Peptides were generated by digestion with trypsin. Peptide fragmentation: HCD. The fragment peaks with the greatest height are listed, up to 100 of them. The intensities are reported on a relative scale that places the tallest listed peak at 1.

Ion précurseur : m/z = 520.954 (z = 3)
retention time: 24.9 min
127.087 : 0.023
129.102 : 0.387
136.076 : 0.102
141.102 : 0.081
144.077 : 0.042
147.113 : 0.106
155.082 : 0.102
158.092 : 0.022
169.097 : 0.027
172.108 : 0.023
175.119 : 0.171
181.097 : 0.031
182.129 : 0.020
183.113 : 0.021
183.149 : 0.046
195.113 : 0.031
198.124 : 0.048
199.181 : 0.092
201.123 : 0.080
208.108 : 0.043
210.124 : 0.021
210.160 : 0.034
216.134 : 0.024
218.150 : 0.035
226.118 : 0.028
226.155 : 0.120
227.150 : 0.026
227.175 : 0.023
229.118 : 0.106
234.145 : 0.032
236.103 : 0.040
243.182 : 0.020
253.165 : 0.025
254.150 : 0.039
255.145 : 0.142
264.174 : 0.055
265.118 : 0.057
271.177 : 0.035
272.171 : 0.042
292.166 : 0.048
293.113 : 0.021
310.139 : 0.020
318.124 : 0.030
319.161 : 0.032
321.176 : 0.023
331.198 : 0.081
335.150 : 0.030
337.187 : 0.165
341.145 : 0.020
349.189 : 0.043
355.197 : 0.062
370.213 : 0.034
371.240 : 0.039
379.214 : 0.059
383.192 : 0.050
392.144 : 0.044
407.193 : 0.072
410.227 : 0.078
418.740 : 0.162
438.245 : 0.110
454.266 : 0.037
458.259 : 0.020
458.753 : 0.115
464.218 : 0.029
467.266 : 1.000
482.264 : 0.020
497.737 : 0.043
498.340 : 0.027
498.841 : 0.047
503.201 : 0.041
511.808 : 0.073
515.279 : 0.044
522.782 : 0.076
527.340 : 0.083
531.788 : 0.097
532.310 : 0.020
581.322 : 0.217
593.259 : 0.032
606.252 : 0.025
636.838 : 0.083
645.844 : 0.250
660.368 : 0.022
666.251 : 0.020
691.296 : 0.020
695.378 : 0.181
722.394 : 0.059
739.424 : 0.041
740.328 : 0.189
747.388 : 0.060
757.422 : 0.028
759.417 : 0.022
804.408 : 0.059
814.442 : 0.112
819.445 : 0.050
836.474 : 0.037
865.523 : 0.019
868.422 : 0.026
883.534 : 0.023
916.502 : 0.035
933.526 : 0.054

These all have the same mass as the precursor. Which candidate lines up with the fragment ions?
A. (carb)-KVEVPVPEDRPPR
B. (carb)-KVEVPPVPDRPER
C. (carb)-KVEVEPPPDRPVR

C, sequence (carb)-KVEVEPPPDRPVR.

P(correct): 0.95
Interpreted peaks: 127.087 (b2-18^2), 158.092 (y1-17), 172.108 (b1), 175.119 (y1), 195.113 (PP internal), 201.123 (VE-28 internal), 229.118 (VE internal), 243.182 (a2), 253.165 (b2-18), 254.150 (b2-17), 264.174 (y4^2), 271.177 (b2), 292.166 (PPP internal), 310.139 (PPD internal), 370.213 (y6^2), 371.240 (y3), 383.192 (b3-17), 407.193 (PPPD internal), 410.227 (y7-17^2), 418.740 (y7^2), 458.259 (y8-18^2), 458.753 (y8-17^2), 467.266 (y8^2), 482.264 (b4-17), 515.279 (parent-17^3), 522.782 (y9-18^2), 527.340 (y4), 531.788 (y9^2), 581.322 (y10^2), 636.838 (y11-18^2), 645.844 (y11^2), 695.378 (y12^2), 722.394 (y6-17), 739.424 (y6), 819.445 (y7-17), 836.474 (y7), 916.502 (y8-17), 933.526 (y8)